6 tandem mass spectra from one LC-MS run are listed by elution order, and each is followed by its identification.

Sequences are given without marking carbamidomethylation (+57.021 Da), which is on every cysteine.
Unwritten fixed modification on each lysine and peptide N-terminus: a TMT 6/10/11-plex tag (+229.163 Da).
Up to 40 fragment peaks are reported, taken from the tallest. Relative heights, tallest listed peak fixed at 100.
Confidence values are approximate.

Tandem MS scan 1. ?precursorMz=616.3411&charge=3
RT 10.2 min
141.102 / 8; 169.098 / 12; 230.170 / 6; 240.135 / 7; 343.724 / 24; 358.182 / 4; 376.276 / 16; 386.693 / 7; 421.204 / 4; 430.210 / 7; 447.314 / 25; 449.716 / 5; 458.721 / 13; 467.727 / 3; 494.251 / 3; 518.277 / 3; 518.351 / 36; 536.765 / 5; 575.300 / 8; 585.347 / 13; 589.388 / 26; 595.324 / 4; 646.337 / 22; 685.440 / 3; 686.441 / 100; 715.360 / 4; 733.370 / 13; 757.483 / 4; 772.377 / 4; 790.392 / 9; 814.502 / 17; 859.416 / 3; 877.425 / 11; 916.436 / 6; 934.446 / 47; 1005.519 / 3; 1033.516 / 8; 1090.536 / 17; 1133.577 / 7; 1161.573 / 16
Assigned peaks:
| m/z | ion |
|---|---|
| 376.276 | y1 +K |
| 447.314 | y2 +A |
| 518.351 | y3 +A |
| 589.388 | y4 +A |
| 686.441 | y5 +P |
| 343.724 | y5^2 |
| 757.483 | y6 +A |
| 814.502 | y7 +G |
| 518.277 | b3 +NSS |
| 575.300 | b4 +G |
| 646.337 | b5 +A |
| 733.370 | b6 +S |
| 790.392 | b7 +G |
| 877.425 | b8 +S |
| 934.446 | b9 +G |
| 1033.516 | b10 +V |
| 1090.536 | b11 +G |
| 1161.573 | b12 +A |
| 715.360 | b6-18 |
| 772.377 | b7-18 |
| 859.416 | b8-18 |
| 916.436 | b9-18 |
| 1005.519 | a10 |
| 1133.577 | a12 |
| 141.102 | int(AP-28) |
| 169.098 | int(AP) |
| 240.135 | int(APA) |
| 230.170 | intact tag |
Putative peptide: NSSGASGSGVGAPAAAK
Certainty: confident
Error: +3.5 ppm; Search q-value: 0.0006; Taxon: Chlamydomonas reinhardtii; Observed mass: 1846.001 Da; Residues whose order the peaks leave open: N1-S3

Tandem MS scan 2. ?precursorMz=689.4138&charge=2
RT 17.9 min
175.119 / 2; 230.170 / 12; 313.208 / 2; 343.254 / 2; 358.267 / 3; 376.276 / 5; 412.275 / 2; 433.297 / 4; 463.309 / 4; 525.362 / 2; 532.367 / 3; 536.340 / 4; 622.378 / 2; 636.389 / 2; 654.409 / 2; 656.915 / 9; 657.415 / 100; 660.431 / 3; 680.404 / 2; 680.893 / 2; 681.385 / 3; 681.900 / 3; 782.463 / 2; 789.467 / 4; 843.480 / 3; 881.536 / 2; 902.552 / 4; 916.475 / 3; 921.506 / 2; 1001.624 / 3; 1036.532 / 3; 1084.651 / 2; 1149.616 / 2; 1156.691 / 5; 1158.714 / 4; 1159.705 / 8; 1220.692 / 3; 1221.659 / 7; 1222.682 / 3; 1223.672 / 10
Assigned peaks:
| m/z | ion |
|---|---|
| 376.276 | y1 +K |
| 433.297 | y2 +G |
| 532.367 | y3 +V |
| 660.431 | y4 +Q |
| 789.467 | y5 +E |
| 902.552 | y6 +L |
| 1001.624 | y7 +V |
| 358.267 | y1-18 |
| 412.275 | b2-64 |
| 525.362 | b3-64 |
| 782.463 | b5-64 |
| 881.536 | b6-64 |
| 657.415 | precursor-64^2 |
| 680.404 | precursor-18^2 |
| 680.893 | precursor-17^2 |
| 230.170 | intact tag |
Putative peptide: M[Oxidation]VLEQVGK
Certainty: probable
Error: +2.0 ppm; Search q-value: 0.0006; Observed mass: 1376.813 Da; Residues whose order the peaks leave open: none

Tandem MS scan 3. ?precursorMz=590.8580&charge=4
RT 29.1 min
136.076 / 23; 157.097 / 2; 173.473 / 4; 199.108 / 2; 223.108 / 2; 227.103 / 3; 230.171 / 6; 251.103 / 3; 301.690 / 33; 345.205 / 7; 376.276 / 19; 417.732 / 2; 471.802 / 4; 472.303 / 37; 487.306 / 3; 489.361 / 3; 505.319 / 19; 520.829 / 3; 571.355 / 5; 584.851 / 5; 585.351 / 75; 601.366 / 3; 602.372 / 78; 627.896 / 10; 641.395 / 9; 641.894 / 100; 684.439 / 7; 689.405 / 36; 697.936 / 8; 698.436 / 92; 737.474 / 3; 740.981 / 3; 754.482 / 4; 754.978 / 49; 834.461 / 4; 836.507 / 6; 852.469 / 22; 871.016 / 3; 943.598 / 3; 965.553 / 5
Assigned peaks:
| m/z | ion |
|---|---|
| 376.276 | y1 +K |
| 505.319 | y2 +E |
| 602.372 | y3 +P |
| 301.690 | y3^2 |
| 689.405 | y4 +S |
| 345.205 | y4^2 |
| 852.469 | y5 +Y |
| 965.553 | y6 +L |
| 943.598 | b5 |
| 472.303 | b5^2 |
| 520.829 | b6^2 +P |
| 585.351 | b7^2 +E |
| 641.894 | b8^2 +I |
| 698.436 | b9^2 +I |
| 754.978 | b10^2 +L |
| 836.507 | b11^2 +Y |
| 487.306 | y2-18 |
| 834.461 | y5-18 |
| 417.732 | y5-18^2 |
| 871.016 | b12-18^2 |
| 199.108 | int(PE-28) |
| 223.108 | int(YS-28) |
| 227.103 | int(PE) |
| 251.103 | int(YS) |
| 136.076 | imm Y |
| 230.171 | intact tag |
Putative peptide: ALGKDPEIILYSPEK
Certainty: confident
Error: +2.4 ppm; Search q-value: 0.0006; Observed mass: 2359.403 Da; Residues whose order the peaks leave open: A1-D5

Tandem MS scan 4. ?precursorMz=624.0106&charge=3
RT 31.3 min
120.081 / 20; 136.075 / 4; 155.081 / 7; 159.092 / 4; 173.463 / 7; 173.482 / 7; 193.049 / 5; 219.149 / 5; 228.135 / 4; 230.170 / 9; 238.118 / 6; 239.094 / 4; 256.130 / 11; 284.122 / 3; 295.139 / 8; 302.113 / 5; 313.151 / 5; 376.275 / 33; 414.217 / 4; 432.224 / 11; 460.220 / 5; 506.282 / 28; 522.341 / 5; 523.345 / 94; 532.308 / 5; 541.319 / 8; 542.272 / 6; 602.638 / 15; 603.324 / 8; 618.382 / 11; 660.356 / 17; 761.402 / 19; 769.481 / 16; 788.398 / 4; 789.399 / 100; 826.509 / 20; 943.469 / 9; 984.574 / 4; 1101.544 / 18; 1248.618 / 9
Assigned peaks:
| m/z | ion |
|---|---|
| 376.275 | y1 +K |
| 523.345 | y2 +F |
| 769.481 | y4 +FV |
| 826.509 | y5 +G |
| 984.574 | y7 +GT |
| 541.319 | y8^2 +P |
| 506.282 | b2 +FE |
| 660.356 | b4 +PG |
| 789.399 | b5 +E |
| 943.469 | b7 +PG |
| 1101.544 | b9 +TG |
| 1248.618 | b10 +F |
| 532.308 | y8-18^2 |
| 761.402 | a5 |
| 155.081 | int(PG) |
| 238.118 | int(PGT-18) |
| 256.130 | int(PGT) |
| 284.122 | int(EPG) |
| 313.151 | int(PGTG) |
| 460.220 | int(PGTGF) |
| 120.081 | imm F |
| 230.170 | intact tag |
Putative peptide: FEPGEPGTGFVFK
Certainty: confident
Error: +1.1 ppm; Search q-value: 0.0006; Taxon: Chlamydomonas reinhardtii; Observed mass: 1869.010 Da; Residues whose order the peaks leave open: F1-E2, P3-G4

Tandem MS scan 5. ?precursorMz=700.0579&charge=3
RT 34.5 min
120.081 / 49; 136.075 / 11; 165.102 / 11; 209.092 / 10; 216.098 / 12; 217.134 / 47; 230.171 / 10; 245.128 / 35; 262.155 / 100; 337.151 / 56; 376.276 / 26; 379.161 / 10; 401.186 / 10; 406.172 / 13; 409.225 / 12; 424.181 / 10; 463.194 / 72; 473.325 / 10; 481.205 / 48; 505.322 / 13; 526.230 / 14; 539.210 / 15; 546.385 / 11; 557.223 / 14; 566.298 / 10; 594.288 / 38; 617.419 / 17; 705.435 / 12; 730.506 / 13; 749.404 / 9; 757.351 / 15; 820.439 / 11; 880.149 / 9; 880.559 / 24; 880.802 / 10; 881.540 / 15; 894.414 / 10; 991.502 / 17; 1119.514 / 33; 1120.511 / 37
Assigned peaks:
| m/z | ion |
|---|---|
| 376.276 | y1 +K |
| 505.322 | y2 +E |
| 705.435 | y4 +SL |
| 749.404 | b5 |
| 820.439 | b6 +A |
| 136.075 | imm Y |
| 230.171 | intact tag |
Putative peptide: GDALYAM[Oxidation]ELALSLEK
Certainty: probable
Error: +4.1 ppm; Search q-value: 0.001; Taxon: Chlamydomonas reinhardtii; Observed mass: 2097.152 Da; Residues whose order the peaks leave open: G1-Y5, M7-L11, S12-L13

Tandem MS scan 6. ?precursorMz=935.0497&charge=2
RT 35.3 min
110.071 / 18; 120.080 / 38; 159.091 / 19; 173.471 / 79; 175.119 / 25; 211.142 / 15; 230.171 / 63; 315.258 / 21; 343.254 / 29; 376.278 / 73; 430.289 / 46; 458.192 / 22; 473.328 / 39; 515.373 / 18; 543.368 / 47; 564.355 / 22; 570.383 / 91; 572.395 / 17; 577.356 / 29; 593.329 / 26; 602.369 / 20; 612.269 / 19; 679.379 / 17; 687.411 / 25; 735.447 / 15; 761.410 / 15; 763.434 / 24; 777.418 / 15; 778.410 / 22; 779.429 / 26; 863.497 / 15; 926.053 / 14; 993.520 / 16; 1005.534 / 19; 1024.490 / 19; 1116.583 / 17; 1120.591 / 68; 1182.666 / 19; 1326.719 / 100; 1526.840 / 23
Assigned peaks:
| m/z | ion |
|---|---|
| 175.119 | y1 +R |
| 687.411 | y7 |
| 1116.583 | y10 +WQD |
| 1326.719 | y12 +PL |
| 1526.840 | y14 +SL |
| 343.254 | b1 +L |
| 430.289 | b2 +S |
| 543.368 | b3 +L |
| 1182.666 | b8 |
| 315.258 | a1 |
| 515.373 | a3 |
| 926.053 | precursor-18^2 |
| 159.091 | imm W |
| 230.171 | intact tag |
Putative peptide: LSLPLWQDAAVATVR
Certainty: probable
Error: +6.7 ppm; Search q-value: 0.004; Taxon: Chlamydomonas reinhardtii; Observed mass: 1868.085 Da; Residues whose order the peaks leave open: P4-L5, W6-D8, A9-V14

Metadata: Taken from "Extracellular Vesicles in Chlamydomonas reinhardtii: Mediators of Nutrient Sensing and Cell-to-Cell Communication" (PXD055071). The origin of the sample is Chlamydomonas reinhardtii. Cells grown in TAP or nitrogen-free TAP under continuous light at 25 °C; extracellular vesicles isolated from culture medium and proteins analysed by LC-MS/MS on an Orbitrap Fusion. The sample: material: extracellular vesicles from culture medium. The proteins were cleaved with trypsin. Acquisition: HCD on Orbitrap Fusion.